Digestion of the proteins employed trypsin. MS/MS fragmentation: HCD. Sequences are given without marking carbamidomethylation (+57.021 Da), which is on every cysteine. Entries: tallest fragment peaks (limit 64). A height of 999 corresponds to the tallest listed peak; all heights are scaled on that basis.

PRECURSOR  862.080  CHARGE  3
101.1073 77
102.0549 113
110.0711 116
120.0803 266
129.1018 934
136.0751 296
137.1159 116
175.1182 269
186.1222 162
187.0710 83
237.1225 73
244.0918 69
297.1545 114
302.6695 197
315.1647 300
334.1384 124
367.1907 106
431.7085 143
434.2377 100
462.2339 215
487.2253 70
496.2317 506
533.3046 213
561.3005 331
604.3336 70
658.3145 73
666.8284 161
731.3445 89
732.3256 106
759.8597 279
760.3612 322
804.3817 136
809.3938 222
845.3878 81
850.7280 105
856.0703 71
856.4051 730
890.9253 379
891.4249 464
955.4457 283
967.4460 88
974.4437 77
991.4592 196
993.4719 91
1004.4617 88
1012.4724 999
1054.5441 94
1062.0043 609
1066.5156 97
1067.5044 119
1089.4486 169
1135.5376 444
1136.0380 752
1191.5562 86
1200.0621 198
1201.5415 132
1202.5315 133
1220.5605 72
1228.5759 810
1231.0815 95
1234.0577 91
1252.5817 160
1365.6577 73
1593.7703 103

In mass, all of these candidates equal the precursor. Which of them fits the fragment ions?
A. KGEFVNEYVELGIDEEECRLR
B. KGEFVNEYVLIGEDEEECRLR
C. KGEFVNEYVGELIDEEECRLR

Answer C: KGEFVNEYVGELIDEEECRLR. Tally of matched b and y ions: 25 for A, 24 for B and 28 for C.

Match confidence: confident, 99%
Annotation: 175.1182 -> y1 | 604.3336 -> y4 | 302.6695 -> y4(2+) | 367.1907 -> y5(2+) | 431.7085 -> y6(2+) | 991.4592 -> y7 | 496.2317 -> y7(2+) | 666.8284 -> y10(2+) | 731.3445 -> y11(2+) | 759.8597 -> y12(2+) | 809.3938 -> y13(2+) | 890.9253 -> y14(2+) | 955.4457 -> y15(2+) | 1012.4724 -> y16(2+) | 1062.0043 -> y17(2+) | 1135.5376 -> y18(2+) | 1200.0621 -> y19(2+) | 1228.5759 -> y20(2+) | 186.1222 -> b2 | 315.1647 -> b3 | 462.2339 -> b4 | 561.3005 -> b5 | 804.3817 -> b7 | 967.4460 -> b8 | 1066.5156 -> b9 | 1252.5817 -> b11 | 1365.6577 -> b12 | 1593.7703 -> b14 | 845.3878 -> y6-NH3 | 487.2253 -> y7-H2O(2+) | 1089.4486 -> y8-NH3 | 1202.5315 -> y9-NH3 | 297.1545 -> b3-H2O | 658.3145 -> b6-NH3 | 101.1073 -> a1 | 434.2377 -> a4 | 533.3046 -> a5 | 856.0703 -> p-H2O(3+) | 856.4051 -> p-NH3(3+) | 187.0710 -> int. GE | 244.0918 -> int. NE | 334.1384 -> int. GEF | 102.0549 -> E immonium | 120.0803 -> F immonium | 136.0751 -> Y immonium | 760.3612 -> y12(2+)+i | 891.4249 -> y14(2+)+i | 1136.0380 -> y18(2+)+i